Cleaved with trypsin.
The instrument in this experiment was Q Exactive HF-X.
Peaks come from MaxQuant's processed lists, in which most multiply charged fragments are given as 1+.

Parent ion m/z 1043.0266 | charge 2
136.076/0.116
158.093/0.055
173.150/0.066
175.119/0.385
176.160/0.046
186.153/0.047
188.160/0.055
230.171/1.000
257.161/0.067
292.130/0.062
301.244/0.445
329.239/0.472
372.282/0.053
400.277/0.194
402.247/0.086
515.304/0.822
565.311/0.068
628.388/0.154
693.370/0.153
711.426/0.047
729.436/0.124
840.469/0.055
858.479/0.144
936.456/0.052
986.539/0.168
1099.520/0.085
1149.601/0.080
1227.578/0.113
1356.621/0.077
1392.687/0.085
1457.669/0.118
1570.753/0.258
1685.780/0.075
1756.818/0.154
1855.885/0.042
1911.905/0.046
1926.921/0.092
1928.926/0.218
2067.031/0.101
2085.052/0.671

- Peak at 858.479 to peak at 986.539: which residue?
  Spacing 128.060 -> glutamine (Q), residue mass 128.059.

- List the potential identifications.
  (tmt)-VADLTEQYNEQYGAVR
Certainty: confident

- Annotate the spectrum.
    136.076 imm Y
  158.093 y1-NH3
  175.119 y1
  230.171 intact tag
  257.161 y2-NH3
  292.130 int QY
  301.244 a1
  329.239 b1
  372.282 a2
  400.277 b2
  402.247 y4
  515.304 b3
  565.311 y5
  628.388 b4
  693.370 y6
  711.426 b5-H2O
  729.436 b5
  840.469 b6-H2O
  858.479 b6
  936.456 y8
  986.539 b7
  1099.520 y9
  1149.601 b8
  1227.578 y10
  1356.621 y11
  1392.687 b10
  1457.669 y12
  1570.753 y13
  1685.780 y14
  1756.818 y15
  2085.052 precursor

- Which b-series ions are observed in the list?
  b1, b2, b3, b4, b5, b6, b7, b8 and b10.

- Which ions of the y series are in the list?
  y1, y4, y5, y6, y8, y9, y10, y11, y12, y13, y14 and y15.

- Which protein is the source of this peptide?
  RNA-binding protein 4 (RBM4, Q9BWF3), residues 183 to 198.

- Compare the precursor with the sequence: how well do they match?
  Theoretical m/z = 1043.0261, thus error = +0.4 ppm.